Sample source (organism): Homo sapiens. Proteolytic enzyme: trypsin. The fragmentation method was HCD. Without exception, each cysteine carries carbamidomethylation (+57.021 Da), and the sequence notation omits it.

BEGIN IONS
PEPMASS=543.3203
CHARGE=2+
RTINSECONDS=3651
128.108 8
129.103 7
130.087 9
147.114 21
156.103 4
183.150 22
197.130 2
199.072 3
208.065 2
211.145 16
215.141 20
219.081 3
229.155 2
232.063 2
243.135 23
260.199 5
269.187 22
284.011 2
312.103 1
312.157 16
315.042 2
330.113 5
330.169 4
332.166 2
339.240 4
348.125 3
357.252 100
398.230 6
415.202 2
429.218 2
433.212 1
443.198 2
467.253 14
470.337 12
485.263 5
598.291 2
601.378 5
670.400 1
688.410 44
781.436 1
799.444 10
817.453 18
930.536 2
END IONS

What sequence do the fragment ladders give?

Precursor: m/z 543.3203; charge: 2+; neutral mass: 1084.626 Da.

y ions, from the C-terminus, starting at water plus a proton (19.018):
y1 147.114: +128.096 = K
y2 260.199: +113.085 = L/I
y3 357.252: +97.053 = P
y4 470.337: +113.085 = L/I
y5 601.378: +131.041 = M
y6 688.410: +87.032 = S
y7 817.453: +129.043 = E
y8 930.536: +113.083 = L/I
From: last y ion; to: whole peptide (MH+); difference: 155.10 = L/I with the terminal +42.01

b series, read from the N-terminus, starting from a proton (1.007):
b1 156.103: +155.096 = L/I with the terminal +42.01
b2 269.187: +113.084 = L/I
b3 398.230: +129.043 = E
b4 485.263: +87.033 = S

Match: [Acetyl]-LLESMIPIK, calculated mass 1084.620 Da. Caveat: nothing in these steps tells L from I.

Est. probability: 99%
Peak labels: 128.108 is a1; 129.103 is y1-18; 130.087 is y1-17; 147.114 is y1; 156.103 is b1; 183.150 is IP-28 internal; 211.145 is IP internal; 215.141 is LE-28 internal; 219.081 is SM internal; 243.135 is LE internal; 260.199 is y2; 269.187 is b2; 312.157 is LES-18 internal; 330.113 is ESM-18 internal; 330.169 is LES internal; 332.166 is SMI internal; 339.240 is y3-18; 348.125 is ESM internal; 357.252 is y3; 398.230 is b3; 429.218 is SMIP internal; 467.253 is b4-18; 470.337 is y4; 485.263 is b4; 598.291 is b5-18; 601.378 is y5; 670.400 is y6-18; 688.410 is y6; 799.444 is y7-18; 817.453 is y7; 930.536 is y8